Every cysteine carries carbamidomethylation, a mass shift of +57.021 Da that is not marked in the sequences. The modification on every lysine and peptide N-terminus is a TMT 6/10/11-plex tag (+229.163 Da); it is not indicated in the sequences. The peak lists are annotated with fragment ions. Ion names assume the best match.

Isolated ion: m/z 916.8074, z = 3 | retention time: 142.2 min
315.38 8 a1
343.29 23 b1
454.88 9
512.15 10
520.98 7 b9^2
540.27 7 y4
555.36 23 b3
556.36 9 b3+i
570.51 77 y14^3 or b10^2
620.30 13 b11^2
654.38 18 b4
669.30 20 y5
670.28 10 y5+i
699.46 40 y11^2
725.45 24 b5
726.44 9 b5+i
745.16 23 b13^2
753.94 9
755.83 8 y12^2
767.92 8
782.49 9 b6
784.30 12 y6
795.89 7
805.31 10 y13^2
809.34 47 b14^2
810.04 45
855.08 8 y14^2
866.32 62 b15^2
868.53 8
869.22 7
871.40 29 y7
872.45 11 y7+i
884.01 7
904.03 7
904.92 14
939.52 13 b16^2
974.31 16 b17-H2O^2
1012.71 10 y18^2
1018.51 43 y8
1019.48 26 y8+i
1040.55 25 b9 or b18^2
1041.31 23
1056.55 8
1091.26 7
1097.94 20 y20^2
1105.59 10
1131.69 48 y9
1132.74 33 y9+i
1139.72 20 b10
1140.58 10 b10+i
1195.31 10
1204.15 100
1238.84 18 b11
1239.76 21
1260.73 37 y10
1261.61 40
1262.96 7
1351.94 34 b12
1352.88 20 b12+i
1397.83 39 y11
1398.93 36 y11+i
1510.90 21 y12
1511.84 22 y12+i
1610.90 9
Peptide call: IPDVAGSGNVVIHELFSDETYTR
Confidence: 99%
Modified residues: only the fixed ones
Calculated monoisotopic mass: 2747.3969 Da
Backbone bonds with an ion: 16 of 22
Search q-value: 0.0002
Source protein: Alpha amylase (PAPYR_4149, A0ABQ8UMR9)
Protein positions: 460-482
Taxon: Paratrimastix pyriformis
Observed mass: 2747.400 Da
Order not shown by the fragments: P2-D3, S7-N9, T20-R23

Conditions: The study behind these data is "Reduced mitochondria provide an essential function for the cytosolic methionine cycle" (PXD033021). The sample originates from Paratrimastix pyriformis. Sample conditions: material: cells; tmt channels: differential centrifugation subcellular fractions (LOPIT). Proteins were cut into peptides with trypsin. Peptides were fragmented with CID and the spectra were recorded on Orbitrap Fusion. Expect fragment mass errors of up to 0.5 m/z.